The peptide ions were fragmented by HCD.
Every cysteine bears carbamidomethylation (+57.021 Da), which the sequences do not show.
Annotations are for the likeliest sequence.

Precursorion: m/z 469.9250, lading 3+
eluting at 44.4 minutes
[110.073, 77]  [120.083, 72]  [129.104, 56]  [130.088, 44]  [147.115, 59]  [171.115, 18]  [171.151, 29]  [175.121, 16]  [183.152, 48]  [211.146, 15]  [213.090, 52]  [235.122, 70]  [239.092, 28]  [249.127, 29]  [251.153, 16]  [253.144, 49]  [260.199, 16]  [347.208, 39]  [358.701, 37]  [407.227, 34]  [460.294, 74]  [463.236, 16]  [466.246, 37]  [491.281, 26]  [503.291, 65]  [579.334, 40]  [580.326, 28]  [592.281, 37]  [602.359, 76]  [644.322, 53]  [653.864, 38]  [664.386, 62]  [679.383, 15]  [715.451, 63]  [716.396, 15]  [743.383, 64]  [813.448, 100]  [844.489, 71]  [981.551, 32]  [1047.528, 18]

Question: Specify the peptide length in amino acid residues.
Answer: Residues: 12.

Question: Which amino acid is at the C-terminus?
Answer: K, that is, lysine.

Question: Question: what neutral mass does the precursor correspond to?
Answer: M = (m/z − 1.00728) × 3 = 1406.753 Da.

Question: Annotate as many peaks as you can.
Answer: 110.073 (immonium H), 129.104 (y1-18), 130.088 (y1-17), 147.115 (y1), 171.115 (a2), 260.199 (y2), 463.236 (int. PDIH), 491.281 (y8^2), 503.291 (y4), 592.281 (int. PDIHE), 602.359 (y5), 653.864 (y11^2), 715.451 (y6), 844.489 (y7), 981.551 (y8)

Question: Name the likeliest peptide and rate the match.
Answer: TPDIHELVENIK (99%)

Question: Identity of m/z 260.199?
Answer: The signal at m/z 260.199 corresponds to y2, namely the last 2 residues (IK), charge 1+.

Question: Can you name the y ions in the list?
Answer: y1, y2, y4, y5, y6, y7, y8 and y11.

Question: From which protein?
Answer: Endosomal transmembrane epsin interactor 1 (ENTREP1, Q15884), residues 350 to 361.

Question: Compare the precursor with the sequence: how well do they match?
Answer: Against the calculated m/z of 469.9208, the error is +9.0 ppm.